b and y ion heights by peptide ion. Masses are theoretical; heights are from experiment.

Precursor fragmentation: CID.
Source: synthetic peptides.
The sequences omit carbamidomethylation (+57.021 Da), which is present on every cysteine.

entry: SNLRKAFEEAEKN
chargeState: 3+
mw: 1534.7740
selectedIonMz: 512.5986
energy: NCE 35
mass, RelativeIntensity, Ion
202.082, 7, b2
231.121, 4, y4 2+
261.156, 7, y2
295.643, 4, y5 2+
300.185, 4, b5 2+
315.166, 4, b3
335.703, 16, b6 2+
360.164, 5, y6 2+
390.198, 11, y3
409.238, 14, b7 2+
433.698, 21, y7 2+
461.235, 42, y4
469.217, 16, y8 2+
471.267, 21, b4
473.759, 30, b8 2+
538.280, 16, b9 2+
573.799, 23, b10 2+
590.278, 12, y5
599.362, 14, b5
611.315, 9, y10 2+
638.320, 77, b11 2+
667.857, 12, y11 2+
670.399, 11, b6
702.367, 100, b12 2+
719.321, 12, y6
724.878, 4, y12 2+
817.468, 5, b7
866.389, 4, y7
937.426, 2, y8
946.510, 2, b8
1075.553, 4, b9

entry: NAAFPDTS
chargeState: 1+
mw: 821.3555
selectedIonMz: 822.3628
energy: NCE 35
mass, RelativeIntensity, Ion
257.124, 5, b3
404.193, 13, b4
419.177, 100, y4
501.246, 1, b5
566.246, 43, y5
616.273, 4, b6
637.283, 15, y6
708.320, 1, y7
717.320, 23, b7

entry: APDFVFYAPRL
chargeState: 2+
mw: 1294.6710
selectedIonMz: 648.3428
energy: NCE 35
mass, RelativeIntensity, Ion
284.124, 7, b3
288.203, 2, y2
385.256, 25, y3
431.193, 14, b4
433.250, 1, y7 2+
456.293, 33, y4
506.784, 1, y8 2+
530.261, 26, b5
564.298, 1, y9 2+
582.795, 5, b10 2+
612.824, 10, y10 2+
619.356, 50, y5
677.329, 15, b6
766.425, 100, y6
840.393, 17, b7
865.493, 34, y7
911.430, 17, b8
1008.483, 1, b9
1012.561, 9, y8
1127.588, 8, y9

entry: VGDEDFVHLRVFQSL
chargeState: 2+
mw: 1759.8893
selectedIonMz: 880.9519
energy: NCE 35
mass, RelativeIntensity, Ion
272.124, 2, b3
347.193, 5, y3
401.167, 1, b4
450.198, 2, b8 2+
494.261, 3, y4
516.194, 10, b5
549.825, 2, y9 2+
584.791, 4, b10 2+
593.329, 2, y5
623.359, 3, y10 2+
634.325, 2, b11 2+
663.262, 12, b6
680.872, 8, y11 2+
707.859, 8, b12 2+
745.394, 15, y12 2+
749.430, 43, y6
762.330, 13, b7
771.889, 100, b13 2+
802.907, 14, y13 2+
815.405, 20, b14 2+
831.418, 4, y14 2+
862.515, 53, y7
899.389, 28, b8
999.573, 71, y8
1012.473, 35, b9
1098.642, 26, y9
1168.575, 19, b10
1245.710, 13, y10
1267.643, 15, b11
1360.737, 5, y11
1414.711, 17, b12

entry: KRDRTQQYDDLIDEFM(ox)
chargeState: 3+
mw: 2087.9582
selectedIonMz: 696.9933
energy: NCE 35
mass, RelativeIntensity, Ion
313.122, 11, y2
442.164, 1, y3
538.783, 2, b8 2+
557.191, 7, y4
596.297, 11, b9 2+
653.810, 10, b10 2+
670.275, 5, y5
710.352, 7, b11 2+
766.894, 44, b12 2+
783.359, 3, y6
824.408, 42, b13 2+
888.929, 84, b14 2+
898.386, 2, y7
962.463, 100, b15 2+
980.939, 3, y15 2+

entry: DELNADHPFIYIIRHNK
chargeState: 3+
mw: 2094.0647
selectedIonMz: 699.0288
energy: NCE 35
mass, RelativeIntensity, Ion
245.077, 17, b2
261.156, 2, y2
358.161, 6, b3
390.746, 2, y6 2+
398.215, 2, y3
472.204, 6, b4
520.228, 1, b9 2+
528.819, 2, y8 2+
543.241, 9, b5
554.316, 5, y4
576.770, 1, b10 2+
602.353, 1, y9 2+
650.880, 18, y10 2+
658.268, 9, b6
667.400, 13, y5
719.409, 39, y11 2+
776.923, 42, y12 2+
780.484, 5, y6
795.327, 6, b7
812.441, 52, y13 2+
849.436, 4, b14 2+
869.463, 100, y14 2+
917.965, 19, b15 2+
926.005, 48, y15 2+
943.547, 4, y7
974.987, 10, b16 2+
1039.448, 2, b9
1056.631, 1, y8
1152.532, 3, b10
1300.752, 2, y10
1315.595, 2, b11

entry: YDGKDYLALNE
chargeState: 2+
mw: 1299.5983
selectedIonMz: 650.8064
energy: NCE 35
mass, RelativeIntensity, Ion
262.103, 44, y2
279.098, 8, b2
336.119, 1, b3
371.656, 1, b6 2+
375.187, 22, y3
428.198, 4, b7 2+
446.225, 30, y4
463.716, 5, b8 2+
464.214, 5, b4
511.761, 4, y9 2+
520.258, 17, b9 2+
559.309, 13, y5
569.275, 21, y10 2+
577.280, 55, b10 2+
579.241, 9, b5
722.372, 5, y6
742.304, 16, b6
837.399, 5, y7
855.388, 49, b7
926.425, 59, b8
1022.515, 20, y9
1039.510, 100, b9
1137.542, 3, y10
1153.552, 7, b10

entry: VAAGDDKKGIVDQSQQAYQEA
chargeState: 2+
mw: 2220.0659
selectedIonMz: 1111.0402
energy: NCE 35
mass, RelativeIntensity, Ion
347.156, 2, y3
414.198, 2, b5
478.264, 1, b10 2+
510.219, 3, y4
529.225, 9, b6
581.257, 3, y5
657.320, 8, b7
692.857, 2, b14 2+
709.315, 5, y6
756.886, 7, b15 2+
785.415, 18, b8
820.916, 10, b16 2+
837.374, 6, y7
842.437, 6, b9
846.931, 39, y15 2+
856.434, 10, b17 2+
904.445, 32, y16 2+
924.406, 9, y8
937.966, 26, b18 2+
955.521, 34, b10
961.958, 5, y17 2+
990.469, 11, y18 2+
1001.995, 39, b19 2+
1025.987, 30, y19 2+
1052.464, 35, y9
1054.589, 47, b11
1061.506, 7, y20 2+
1066.516, 57, b20 2+
1167.491, 6, y10
1169.616, 100, b12
1266.560, 5, y11
1297.675, 16, b13
1379.644, 1, y12
1384.707, 8, b14
1436.665, 9, y13
1512.765, 16, b15
1564.760, 13, y14
1640.824, 14, b16
1692.855, 19, y15
1711.861, 13, b17
1807.882, 3, y16
1874.924, 10, b18

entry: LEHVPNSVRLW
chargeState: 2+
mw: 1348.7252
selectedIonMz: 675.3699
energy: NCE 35
mass, RelativeIntensity, Ion
380.193, 27, b3
474.282, 4, y3
479.261, 32, b4
516.783, 4, b9 2+
554.307, 24, y9 2+
573.351, 10, y4
618.828, 2, y10 2+
660.383, 2, y5
774.426, 1, y6
871.478, 100, y7
876.457, 2, b8
970.547, 9, y8
1145.643, 2, b10

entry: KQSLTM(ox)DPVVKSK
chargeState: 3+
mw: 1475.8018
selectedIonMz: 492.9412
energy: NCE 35
mass, RelativeIntensity, Ion
234.145, 4, y2
257.161, 3, b2
329.218, 100, y6 2+
344.193, 10, b3
353.184, 3, b6 2+
362.240, 5, y3
386.732, 7, y7 2+
410.697, 5, b7 2+
457.277, 7, b4
459.223, 7, b8 2+
460.250, 12, y8 2+
461.308, 34, y4
510.773, 6, y9 2+
558.325, 7, b5
560.377, 12, y5
567.315, 3, y10 2+
610.831, 29, y11 2+
622.339, 2, b11 2+
657.429, 44, y6
665.855, 36, b12 2+
674.861, 65, y12 2+
705.360, 3, b6
772.456, 12, y7
820.387, 38, b7
1115.577, 1, b10